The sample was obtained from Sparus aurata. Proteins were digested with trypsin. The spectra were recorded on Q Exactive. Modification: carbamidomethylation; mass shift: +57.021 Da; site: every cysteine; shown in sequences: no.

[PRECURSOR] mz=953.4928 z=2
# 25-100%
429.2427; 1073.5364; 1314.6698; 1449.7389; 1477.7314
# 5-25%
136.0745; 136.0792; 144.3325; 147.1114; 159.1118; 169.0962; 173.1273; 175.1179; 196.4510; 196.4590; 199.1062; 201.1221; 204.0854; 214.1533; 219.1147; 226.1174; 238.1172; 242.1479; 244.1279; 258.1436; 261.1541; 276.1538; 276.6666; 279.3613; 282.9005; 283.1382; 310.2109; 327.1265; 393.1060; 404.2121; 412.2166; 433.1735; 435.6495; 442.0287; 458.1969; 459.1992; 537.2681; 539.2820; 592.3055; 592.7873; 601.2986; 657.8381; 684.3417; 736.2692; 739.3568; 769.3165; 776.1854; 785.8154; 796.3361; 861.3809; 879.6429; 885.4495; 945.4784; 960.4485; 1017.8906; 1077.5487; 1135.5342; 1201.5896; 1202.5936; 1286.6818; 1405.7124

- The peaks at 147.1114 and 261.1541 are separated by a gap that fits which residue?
  A gap of 114.0427 fits asparagine (N), residue mass 114.0429.

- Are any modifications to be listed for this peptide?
  Modifications to report: none.

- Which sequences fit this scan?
  ARDDFQQVIQLYPANK
Posterior probability: 0.99

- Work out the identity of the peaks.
  imm Y (136.0745); y1 (147.1114); int. PA (169.0962); int. IQ-CO (214.1533); int. IQ (242.1479); y2-NH3 (244.1279); y2 (261.1541); int. PAN (283.1382); y4-NH3 (412.2166); y4 (429.2427); b4 (458.1969); b9++ (537.2681); y5 (592.3055); b10-NH3++ (592.7873); b10++ (601.2986); b11++ (657.8381); b7 (861.3809); b8 (960.4485); b9 (1073.5364); b10 (1201.5896); b10 iso1 (1202.5936); a11 (1286.6818); b11 (1314.6698); a12 (1449.7389); b12 (1477.7314)

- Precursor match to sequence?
  From the calculated m/z, 953.4945, an error of -1.8 ppm follows.